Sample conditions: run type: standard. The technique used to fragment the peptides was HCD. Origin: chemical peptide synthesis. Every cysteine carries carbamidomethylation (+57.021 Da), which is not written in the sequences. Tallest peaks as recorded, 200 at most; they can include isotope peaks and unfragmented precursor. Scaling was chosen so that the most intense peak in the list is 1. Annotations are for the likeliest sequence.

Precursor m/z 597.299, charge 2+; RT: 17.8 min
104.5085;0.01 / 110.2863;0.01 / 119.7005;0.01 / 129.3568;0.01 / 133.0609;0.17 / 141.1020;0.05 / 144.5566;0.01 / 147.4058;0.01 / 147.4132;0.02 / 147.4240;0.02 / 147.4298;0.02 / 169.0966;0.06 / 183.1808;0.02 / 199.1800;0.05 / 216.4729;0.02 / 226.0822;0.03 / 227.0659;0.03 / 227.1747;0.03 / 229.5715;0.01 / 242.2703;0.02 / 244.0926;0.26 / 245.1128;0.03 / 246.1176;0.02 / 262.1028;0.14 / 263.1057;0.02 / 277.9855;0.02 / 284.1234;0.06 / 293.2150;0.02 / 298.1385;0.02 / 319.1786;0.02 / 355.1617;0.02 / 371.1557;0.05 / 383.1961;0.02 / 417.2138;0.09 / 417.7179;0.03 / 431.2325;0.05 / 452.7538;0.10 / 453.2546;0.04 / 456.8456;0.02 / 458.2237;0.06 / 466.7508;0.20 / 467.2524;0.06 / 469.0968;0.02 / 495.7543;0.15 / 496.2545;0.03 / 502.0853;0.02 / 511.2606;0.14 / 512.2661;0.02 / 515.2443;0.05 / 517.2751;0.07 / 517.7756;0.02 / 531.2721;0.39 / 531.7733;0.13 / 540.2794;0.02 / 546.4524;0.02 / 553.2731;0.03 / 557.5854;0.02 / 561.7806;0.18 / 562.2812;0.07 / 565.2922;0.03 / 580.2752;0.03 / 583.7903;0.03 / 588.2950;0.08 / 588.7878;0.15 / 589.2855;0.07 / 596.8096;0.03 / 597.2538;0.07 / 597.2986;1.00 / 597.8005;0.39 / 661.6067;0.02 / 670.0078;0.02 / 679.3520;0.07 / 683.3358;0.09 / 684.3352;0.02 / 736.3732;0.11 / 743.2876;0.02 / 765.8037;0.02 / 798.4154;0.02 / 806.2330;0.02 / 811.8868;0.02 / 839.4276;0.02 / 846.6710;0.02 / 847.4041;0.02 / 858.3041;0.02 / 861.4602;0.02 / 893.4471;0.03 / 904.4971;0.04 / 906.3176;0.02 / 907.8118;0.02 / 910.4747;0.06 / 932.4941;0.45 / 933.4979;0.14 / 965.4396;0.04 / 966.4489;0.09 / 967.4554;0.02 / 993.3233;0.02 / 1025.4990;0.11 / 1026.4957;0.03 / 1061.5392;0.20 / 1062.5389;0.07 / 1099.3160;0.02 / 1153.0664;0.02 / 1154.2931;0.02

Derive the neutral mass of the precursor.
First m/z − 1.00728, then × 2: 1192.583 Da.

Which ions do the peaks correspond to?
y1 +N (133.0609); y2 +E (262.1028); y4 +PV (458.2237); y5 +G (515.2443); y7 +PA (683.3358); y9 +AR (910.4747); y10 +D (1025.4990); y11++ +P (561.7806); b2 +AP (169.0966); b3 +D (284.1234); b4 +A (355.1617); b5 +R (511.2606); b7 +PA (679.3520); b8 +G (736.3732); b9++ +P (417.2138); b10 +V (932.4941); b10++ (466.7508); b11 +E (1061.5392); b11++ (531.2721); y2-H2O (244.0926); y9-NH3 (893.4471); a2 (141.1020); a10 (904.4971); p-H2O++ (588.2950); p-NH3++ (588.7878); p++ (597.2986); y2 iso1 (263.1057); b9++ iso1 (417.7179); b10++ iso1 (467.2524); b5 iso1 (512.2661); b11++ iso1 (531.7733); y11++ iso1 (562.2812); p-NH3++ iso1 (589.2855); p++ iso1 (597.8005); y7 iso1 (684.3352); b10 iso1 (933.4979); y10 iso1 (1026.4957); b11 iso1 (1062.5389)

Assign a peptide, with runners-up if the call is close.
APDARPAGPVEN
Match confidence: 99%
Other candidates: -